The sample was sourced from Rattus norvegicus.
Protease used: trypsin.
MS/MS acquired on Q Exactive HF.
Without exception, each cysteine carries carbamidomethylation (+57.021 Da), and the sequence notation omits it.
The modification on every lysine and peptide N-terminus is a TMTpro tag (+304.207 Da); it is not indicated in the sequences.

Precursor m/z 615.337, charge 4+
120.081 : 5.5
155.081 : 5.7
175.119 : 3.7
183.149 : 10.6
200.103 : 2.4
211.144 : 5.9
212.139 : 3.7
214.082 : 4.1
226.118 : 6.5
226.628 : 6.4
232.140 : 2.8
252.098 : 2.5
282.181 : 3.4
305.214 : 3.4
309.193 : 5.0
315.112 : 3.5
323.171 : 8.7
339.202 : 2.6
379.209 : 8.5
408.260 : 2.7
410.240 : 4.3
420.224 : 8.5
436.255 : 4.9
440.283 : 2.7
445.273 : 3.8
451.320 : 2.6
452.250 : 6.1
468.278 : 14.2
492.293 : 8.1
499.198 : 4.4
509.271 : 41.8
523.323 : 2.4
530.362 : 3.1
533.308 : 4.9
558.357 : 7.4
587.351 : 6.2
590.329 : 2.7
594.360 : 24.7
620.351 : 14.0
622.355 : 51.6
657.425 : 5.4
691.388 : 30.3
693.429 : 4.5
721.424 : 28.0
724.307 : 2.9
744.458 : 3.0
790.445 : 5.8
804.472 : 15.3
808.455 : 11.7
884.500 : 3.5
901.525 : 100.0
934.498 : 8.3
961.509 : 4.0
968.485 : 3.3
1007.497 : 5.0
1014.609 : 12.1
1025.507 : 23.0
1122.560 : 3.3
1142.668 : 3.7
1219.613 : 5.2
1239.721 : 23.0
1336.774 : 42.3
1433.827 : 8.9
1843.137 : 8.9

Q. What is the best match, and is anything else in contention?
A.
1) M(+15.99)GLVSCGPPPQLPLAQIFGR | 99%

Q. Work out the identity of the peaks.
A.
120.081  imm F
155.081  int. GP
175.119  y1
183.149  int. LP-CO
200.103  int. AQ
211.144  int. LP
226.118  int. PQ
232.140  y2
282.181  int. PLA
305.214  tag ion
315.112  int. CGP
323.171  int. PPQ
339.202  int. PQL
379.209  y3
410.240  int. PLAQ
420.224  int. PPPQ
436.255  int. PPQL
445.273  b2-CH4SO
452.250  b1
492.293  y4
509.271  b2
523.323  int. PLAQI
533.308  int. PPPQL
558.357  b3-CH4SO
594.360  a3
620.351  y5
622.355  b3
657.425  b4-CH4SO
691.388  y6
693.429  a4
721.424  b4
744.458  b5-CH4SO
790.445  b5-H2O
804.472  y7
808.455  b5
884.500  y8-NH3
901.525  y8
961.509  b7-CH4SO
968.485  b6
1007.497  b7-H2O
1014.609  y9
1025.507  b7
1122.560  b8
1142.668  y10
1219.613  b9
1239.721  y11
1336.774  y12
1433.827  y13

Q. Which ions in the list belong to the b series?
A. b1, b2, b3, b4, b5, b6, b7, b8 and b9.

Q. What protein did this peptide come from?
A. Brevican core protein (Bcan, P55068), residues 786 to 805.